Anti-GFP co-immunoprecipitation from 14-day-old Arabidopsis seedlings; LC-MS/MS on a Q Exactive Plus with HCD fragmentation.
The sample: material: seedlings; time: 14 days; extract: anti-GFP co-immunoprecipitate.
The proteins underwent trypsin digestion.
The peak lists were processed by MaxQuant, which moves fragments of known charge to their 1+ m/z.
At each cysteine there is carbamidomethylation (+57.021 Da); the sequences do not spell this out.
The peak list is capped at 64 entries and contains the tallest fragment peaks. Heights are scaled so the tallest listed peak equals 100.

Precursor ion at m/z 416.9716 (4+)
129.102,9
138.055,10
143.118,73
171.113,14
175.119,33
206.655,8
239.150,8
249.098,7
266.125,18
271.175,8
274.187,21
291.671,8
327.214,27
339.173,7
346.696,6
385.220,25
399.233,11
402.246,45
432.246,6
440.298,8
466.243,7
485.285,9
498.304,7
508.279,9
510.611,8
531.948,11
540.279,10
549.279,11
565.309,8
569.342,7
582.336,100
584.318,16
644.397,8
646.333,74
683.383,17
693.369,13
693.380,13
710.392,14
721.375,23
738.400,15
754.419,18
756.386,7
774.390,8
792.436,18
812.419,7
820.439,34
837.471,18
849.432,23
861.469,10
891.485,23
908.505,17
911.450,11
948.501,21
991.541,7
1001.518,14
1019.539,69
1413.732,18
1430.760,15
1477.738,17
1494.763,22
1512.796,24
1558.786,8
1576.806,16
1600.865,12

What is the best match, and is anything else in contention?
AVRLQ[+0.9840]GQHQPM[+15.9949]QVR [highly likely, 90%]; else AVRLQGQ[+0.9840]HQPM[+15.9949]QVR [less likely, 10%]
Localization is not certain.

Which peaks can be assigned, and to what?
mz,ion
143.118,a2
171.113,b2
175.119,y1
266.125,internal-QH
274.187,y2
327.214,b3
385.220,y3-NH3
399.233,internal-RLQ[+0.9840]
402.246,y3
440.298,b4
485.285,y4-CH4SO
498.304,internal-VRLQ[+0.9840]
531.948,y13 3+
549.279,y4
569.342,b5
582.336,y5-CH4SO
646.333,y5
710.392,y6-CH4SO
754.419,b7
774.390,y6
891.485,b8
911.450,y7
991.541,a9
1019.539,b9
1430.760,y12-CH4SO
1477.738,y12-NH3
1494.763,y12
1576.806,y13-NH3

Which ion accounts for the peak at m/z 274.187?
The peak at m/z 274.187 is y2: the last 2 residues (VR), charge 1+.

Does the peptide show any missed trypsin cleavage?
1, on the C-terminal side of R3.